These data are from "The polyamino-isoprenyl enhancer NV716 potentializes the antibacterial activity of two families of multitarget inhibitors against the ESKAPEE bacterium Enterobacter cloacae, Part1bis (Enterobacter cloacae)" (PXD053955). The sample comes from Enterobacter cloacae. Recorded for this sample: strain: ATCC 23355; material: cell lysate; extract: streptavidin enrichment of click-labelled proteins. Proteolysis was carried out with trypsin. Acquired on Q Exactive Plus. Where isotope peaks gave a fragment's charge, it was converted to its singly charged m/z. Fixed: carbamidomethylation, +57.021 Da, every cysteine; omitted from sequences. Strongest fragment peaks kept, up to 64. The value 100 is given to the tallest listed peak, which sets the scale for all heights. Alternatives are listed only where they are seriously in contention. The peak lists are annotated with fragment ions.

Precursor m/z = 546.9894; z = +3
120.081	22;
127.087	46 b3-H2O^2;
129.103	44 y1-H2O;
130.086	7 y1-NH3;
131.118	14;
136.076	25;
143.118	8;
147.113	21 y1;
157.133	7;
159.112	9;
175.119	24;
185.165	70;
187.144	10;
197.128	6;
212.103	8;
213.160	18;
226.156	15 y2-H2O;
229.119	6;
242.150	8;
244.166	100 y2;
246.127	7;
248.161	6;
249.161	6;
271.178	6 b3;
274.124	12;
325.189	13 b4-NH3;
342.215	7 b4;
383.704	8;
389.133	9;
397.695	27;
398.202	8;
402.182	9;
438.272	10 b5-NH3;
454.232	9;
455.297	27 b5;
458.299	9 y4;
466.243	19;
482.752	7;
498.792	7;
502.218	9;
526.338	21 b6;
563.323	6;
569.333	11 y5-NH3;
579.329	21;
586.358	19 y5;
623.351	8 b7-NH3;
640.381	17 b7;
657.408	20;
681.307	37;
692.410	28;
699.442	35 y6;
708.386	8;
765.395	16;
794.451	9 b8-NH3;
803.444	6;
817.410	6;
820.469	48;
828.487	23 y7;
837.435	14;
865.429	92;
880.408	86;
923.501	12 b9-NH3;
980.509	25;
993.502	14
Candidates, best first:
1. KAAALANK(+43.01)ELQTIPK: probable
Mods: carbamylation on K8; Molecular formula: C72H127N21O22; Theoretical neutral mass: 1637.9465 Da; Precursor mass error: -0.1 ppm; Share of listed intensity explained: 36%; Cleavages seen: 11 of 14